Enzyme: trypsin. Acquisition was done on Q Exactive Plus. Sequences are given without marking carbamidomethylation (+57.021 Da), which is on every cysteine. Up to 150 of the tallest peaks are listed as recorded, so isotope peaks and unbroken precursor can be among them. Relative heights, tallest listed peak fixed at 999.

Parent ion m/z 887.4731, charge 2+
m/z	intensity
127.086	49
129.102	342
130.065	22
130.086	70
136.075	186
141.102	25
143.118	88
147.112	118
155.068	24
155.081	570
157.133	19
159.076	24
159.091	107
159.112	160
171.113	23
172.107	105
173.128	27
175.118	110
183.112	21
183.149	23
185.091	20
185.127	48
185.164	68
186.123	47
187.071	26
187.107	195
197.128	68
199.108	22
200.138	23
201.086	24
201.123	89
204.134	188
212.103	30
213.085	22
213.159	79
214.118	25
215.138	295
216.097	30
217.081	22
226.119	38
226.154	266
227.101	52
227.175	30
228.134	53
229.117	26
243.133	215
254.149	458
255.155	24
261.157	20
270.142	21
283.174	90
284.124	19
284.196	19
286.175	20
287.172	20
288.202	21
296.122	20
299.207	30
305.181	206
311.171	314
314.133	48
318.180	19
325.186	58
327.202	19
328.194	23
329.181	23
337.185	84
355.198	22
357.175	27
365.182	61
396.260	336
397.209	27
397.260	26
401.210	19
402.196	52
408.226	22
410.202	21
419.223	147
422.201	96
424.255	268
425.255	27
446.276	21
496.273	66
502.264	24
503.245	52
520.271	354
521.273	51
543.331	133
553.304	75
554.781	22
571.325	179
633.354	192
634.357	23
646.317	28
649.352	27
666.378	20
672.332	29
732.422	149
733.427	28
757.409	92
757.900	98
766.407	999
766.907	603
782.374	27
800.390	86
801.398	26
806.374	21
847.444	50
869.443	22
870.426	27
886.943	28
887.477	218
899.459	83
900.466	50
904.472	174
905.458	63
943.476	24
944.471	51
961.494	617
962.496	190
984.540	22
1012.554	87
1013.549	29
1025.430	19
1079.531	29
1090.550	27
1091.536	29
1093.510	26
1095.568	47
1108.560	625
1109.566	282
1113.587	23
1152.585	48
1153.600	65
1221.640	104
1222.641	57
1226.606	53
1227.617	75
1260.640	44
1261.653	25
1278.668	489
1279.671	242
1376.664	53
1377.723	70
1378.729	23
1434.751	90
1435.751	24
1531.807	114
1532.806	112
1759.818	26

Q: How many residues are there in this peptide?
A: Peptide length = 18 residues.

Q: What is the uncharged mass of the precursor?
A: 1772.932 Da, found by subtracting 1.00728 from the m/z and multiplying the difference by 2.

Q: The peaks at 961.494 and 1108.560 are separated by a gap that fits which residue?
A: The observed gap, 147.066, agrees with the residue mass of phenylalanine (F), 147.068.

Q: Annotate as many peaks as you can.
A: 766.407 y16 2+ | 1108.560 y11 | 961.494 y10 | 766.907 y16 2+ iso1 | 155.081 PG internal | 1278.668 y13 | 254.149 PGV internal | 520.271 y5 | 129.102 y1-H2O | 311.171 PGVG internal | 215.138 a2 | 1109.566 y11 iso1 | 424.255 PGVGL internal | 1279.671 y13 iso1 | 243.133 b2 | 305.181 y3 | 187.107 y2-NH3 | 633.354 y6 | 962.496 y10 iso1 | 204.134 y2 | 571.325 PGVGLF internal | 904.472 y9 | 732.422 y7 | 419.223 y4 | 147.112 y1 | 1531.807 y16 | 1532.806 y16 iso1 | 1221.640 y12 | 757.900 y16-NH3 2+ | 757.409 y16-H2O 2+ | 1434.751 y15 | 143.118 GL-CO internal | 213.159 VL internal | 1377.723 y14 | 130.086 y1-NH3 | 185.164 VL-CO internal | 496.273 b5 | 1222.641 y12 iso1 | 227.101 EP internal | 503.245 y5-NH3 | 402.196 y4-NH3 | 944.471 y10-NH3 | 521.273 y5 iso1 | 847.444 y8 | 127.086 PG-CO internal | 186.123 y2-H2O | 216.097 TN internal | 1091.536 y11-NH3 | 733.427 y7 iso1 | 397.209 b4 | 1090.550 y11-H2O | 425.255 PGVGL internal iso1 | 214.118 GVG internal | 943.476 y10-H2O | 1435.751 y15 iso1 | 159.076 TG internal | 255.155 PGV internal iso1 | 502.264 y5-H2O | 1378.729 y14 iso1 | 171.113 GL internal | 634.357 y6 iso1 | 329.181 LTN internal | 554.781 y11 2+ | 199.108 EP-CO internal | 261.157 LF internal | 666.378 b7 | 287.172 y3-H2O | 284.124 EPG internal | 318.180 GLF internal | 401.210 y4-H2O | 327.202 GVGL internal

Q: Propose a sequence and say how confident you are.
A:
1. IEPGVGLFGGDVLTNTGK [firm, 99%]

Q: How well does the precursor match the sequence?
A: Theory gives m/z 887.4727; the error is then +0.4 ppm.